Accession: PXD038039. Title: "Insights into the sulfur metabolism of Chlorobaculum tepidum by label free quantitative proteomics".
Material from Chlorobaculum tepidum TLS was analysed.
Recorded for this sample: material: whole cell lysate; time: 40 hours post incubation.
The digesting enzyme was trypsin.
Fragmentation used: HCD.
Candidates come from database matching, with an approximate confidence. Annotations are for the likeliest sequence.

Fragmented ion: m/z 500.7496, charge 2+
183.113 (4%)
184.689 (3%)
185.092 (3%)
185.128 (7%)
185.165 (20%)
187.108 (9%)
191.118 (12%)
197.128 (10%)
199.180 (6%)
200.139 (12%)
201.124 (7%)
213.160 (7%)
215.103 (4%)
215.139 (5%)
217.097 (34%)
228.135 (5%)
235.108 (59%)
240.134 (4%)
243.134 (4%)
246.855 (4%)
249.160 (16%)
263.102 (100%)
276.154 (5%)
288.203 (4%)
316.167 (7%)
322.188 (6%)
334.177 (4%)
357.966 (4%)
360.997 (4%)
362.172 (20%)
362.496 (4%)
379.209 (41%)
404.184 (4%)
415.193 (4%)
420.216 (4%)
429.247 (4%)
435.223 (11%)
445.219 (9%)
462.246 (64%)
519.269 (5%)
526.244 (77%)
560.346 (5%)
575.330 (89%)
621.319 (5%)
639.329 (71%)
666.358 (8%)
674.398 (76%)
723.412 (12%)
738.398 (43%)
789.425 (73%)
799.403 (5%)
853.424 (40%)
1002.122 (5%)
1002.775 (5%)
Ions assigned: 322.188 y2, 379.209 y3, 526.244 y4, 639.329 y5, 738.398 y6, 853.424 y7, 263.102 b2, 362.172 b3, 462.246 y4-CH4SO, 575.330 y5-CH4SO, 674.398 y6-CH4SO, 789.425 y7-CH4SO, 235.108 a2, 334.177 a3, 185.165 int VI-CO, 187.108 int DV-CO, 213.160 int VI, 215.103 int DV
Assignment: FDVIM(+15.99)GFR
Est. probability: 99%
Modified residues: oxidation on M5
Chemical formula: C46H69N11O12S
Explained intensity: 76%
Backbone bonds with an ion: 6 of 7
Protein match: phosphoglycolate phosphatase (gph, Q8KE05)
Taxon: Chlorobaculum tepidum
Order not fixed by the main ion series: F7-R8